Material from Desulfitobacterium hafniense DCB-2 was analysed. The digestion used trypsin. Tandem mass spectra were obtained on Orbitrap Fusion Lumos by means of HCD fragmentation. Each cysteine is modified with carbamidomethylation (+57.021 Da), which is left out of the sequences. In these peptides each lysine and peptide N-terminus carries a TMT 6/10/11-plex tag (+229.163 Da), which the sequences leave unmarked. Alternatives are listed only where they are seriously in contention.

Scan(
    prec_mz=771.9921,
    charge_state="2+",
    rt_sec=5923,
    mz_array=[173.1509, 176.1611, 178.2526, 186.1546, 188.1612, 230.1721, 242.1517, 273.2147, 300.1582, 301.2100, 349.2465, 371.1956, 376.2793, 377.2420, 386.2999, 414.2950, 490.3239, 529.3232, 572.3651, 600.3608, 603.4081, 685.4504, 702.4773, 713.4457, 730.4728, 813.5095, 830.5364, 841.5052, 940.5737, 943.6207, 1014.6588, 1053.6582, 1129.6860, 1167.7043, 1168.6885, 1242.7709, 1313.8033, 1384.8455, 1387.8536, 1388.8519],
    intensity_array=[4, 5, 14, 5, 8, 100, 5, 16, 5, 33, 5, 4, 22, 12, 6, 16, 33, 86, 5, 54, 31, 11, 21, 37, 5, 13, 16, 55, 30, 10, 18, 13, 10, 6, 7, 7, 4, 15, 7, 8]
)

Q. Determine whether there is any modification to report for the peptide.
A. None to report.

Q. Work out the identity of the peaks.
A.
m/z 376.2793: y1
m/z 490.3239: y2
m/z 603.4081: y3
m/z 702.4773: y4
m/z 830.5364: y5
m/z 943.6207: y6
m/z 1014.6588: y7
m/z 1129.6860: y8
m/z 1242.7709: y9
m/z 301.2100: b1
m/z 414.2950: b2
m/z 529.3232: b3
m/z 600.3608: b4
m/z 713.4457: b5
m/z 841.5052: b6
m/z 940.5737: b7
m/z 1053.6582: b8
m/z 1167.7043: b9
m/z 685.4504: y4-17
m/z 813.5095: y5-17
m/z 273.2147: a1
m/z 386.2999: a2
m/z 572.3651: a4
m/z 242.1517: int. IQ
m/z 300.1582: int. LDA
m/z 230.1721: tag ion

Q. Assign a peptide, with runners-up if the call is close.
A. ALDAIQVLNK
Chance of being right: 0.99
Could also be: -

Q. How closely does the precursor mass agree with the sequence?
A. The expected m/z is 771.9846, making the error +9.7 ppm.

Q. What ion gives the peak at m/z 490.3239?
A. At m/z 490.3239 the ion is y2, which denotes the last 2 residues (NK), charge 1+.

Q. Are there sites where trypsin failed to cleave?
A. No missed sites.

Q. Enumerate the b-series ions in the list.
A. b1, b2, b3, b4, b5, b6, b7, b8 and b9.